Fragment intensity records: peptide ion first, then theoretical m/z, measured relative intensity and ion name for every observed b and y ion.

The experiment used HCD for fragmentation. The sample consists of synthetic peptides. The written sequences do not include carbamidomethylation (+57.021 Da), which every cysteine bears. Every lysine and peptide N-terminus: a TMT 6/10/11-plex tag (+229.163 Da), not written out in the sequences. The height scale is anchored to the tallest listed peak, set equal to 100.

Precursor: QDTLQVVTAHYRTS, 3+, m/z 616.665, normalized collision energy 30
332.164 19 [y5 2+]
363.199 5 [y3]
367.683 10 [y6 2+]
418.206 24 [y7 2+]
467.741 19 [y8 2+]
473.256 10 [b2]
517.275 10 [y9 2+]
526.262 29 [y4]
574.303 67 [b3]
581.304 5 [y10 2+]
663.321 43 [y5]
687.387 62 [b4]
734.358 38 [y6]
815.446 100 [b5]
835.406 100 [y7]
914.514 38 [b6]
934.474 43 [y8]
1013.583 10 [b7]
1033.542 19 [y9]

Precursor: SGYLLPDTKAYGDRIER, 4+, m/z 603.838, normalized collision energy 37
175.119 52 [y1]
287.177 49 [y4 2+]
304.162 3 [y2]
317.202 7 [b1]
344.690 1 [y5 2+]
373.201 3 [y6 2+]
374.224 23 [b2]
417.246 10 [y3]
454.733 3 [y7 2+]
479.939 100 [y10 3+]
490.251 3 [y8 2+]
518.281 1 [y11 3+]
537.287 94 [b3]
550.632 45 [y12 3+]
573.347 7 [y4]
588.326 7 [y13 3+]
626.021 1 [y14 3+]
650.371 70 [b4]
666.035 3 [b14 3+]
699.383 4 [y16 3+]
719.404 10 [y10 2+]
746.744 9 [b16 3+]
763.455 16 [b5]
776.918 3 [y11 2+]
825.444 29 [y12 2+]
881.986 3 [y13 2+]
920.498 4 [b13 2+]
938.528 1 [y14 2+]
975.535 7 [b7]

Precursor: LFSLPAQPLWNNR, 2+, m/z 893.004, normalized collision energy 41
175.119 30 [y1]
289.162 10 [y2]
343.254 93 [b1]
403.205 11 [y3]
490.323 67 [b2]
577.355 100 [b3]
589.284 12 [y4]
648.346 2 [y11 2+]
690.439 60 [b4]
702.368 3 [y5]
787.492 5 [b5]
799.421 28 [y6]
858.529 13 [b6]
927.480 4 [y7]
986.587 15 [b7]
998.517 6 [y8]
1095.569 45 [y9]
1208.653 6 [y10]
1295.686 10 [y11]
1442.754 10 [y12]

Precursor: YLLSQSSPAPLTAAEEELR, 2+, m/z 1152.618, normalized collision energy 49
175.119 31 [y1]
288.203 21 [y2]
393.234 100 [b1]
417.246 6 [y3]
506.318 53 [b2]
546.288 7 [y4]
619.402 24 [b3]
675.331 1 [y5]
706.434 11 [b4]
746.368 3 [y6]
817.405 2 [y7]
834.492 5 [b5]
918.453 2 [y8]
921.524 5 [b6]
1008.556 3 [b7]
1128.589 3 [y10]
1176.646 1 [b9]
1296.679 2 [y12]

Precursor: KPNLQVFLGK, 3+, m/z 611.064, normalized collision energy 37
294.218 10 [b1 2+]
342.744 1 [b2 2+]
376.276 8 [y1]
399.766 18 [b3 2+]
433.297 52 [y2]
456.308 21 [b4 2+]
520.337 100 [b5 2+]
546.381 35 [y3]
569.871 47 [b6 2+]
587.428 20 [b1]
622.882 1 [y9 2+]
643.405 24 [b7 2+]
693.450 47 [y4]
699.947 6 [b8 2+]
728.458 2 [b9 2+]
792.518 22 [y5]
798.524 3 [b3]
911.608 5 [b4]
920.577 7 [y6]
1033.661 2 [y7]
1039.666 7 [b5]
1138.735 3 [b6]
1244.756 10 [y9]
1285.803 2 [b7]

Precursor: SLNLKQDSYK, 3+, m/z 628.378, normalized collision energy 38
317.202 8 [b1]
376.276 17 [y1]
430.286 5 [b2]
507.839 4 [b5 2+]
539.339 3 [y2]
544.329 8 [b3]
571.869 5 [b6 2+]
626.371 21 [y3]
629.382 100 [b7 2+]
657.413 4 [b4]
670.403 3 [y7 2+]
672.898 4 [b8 2+]
727.424 3 [y8 2+]
741.398 7 [y4]
754.430 4 [b9 2+]
783.966 3 [y9 2+]
869.457 5 [y5]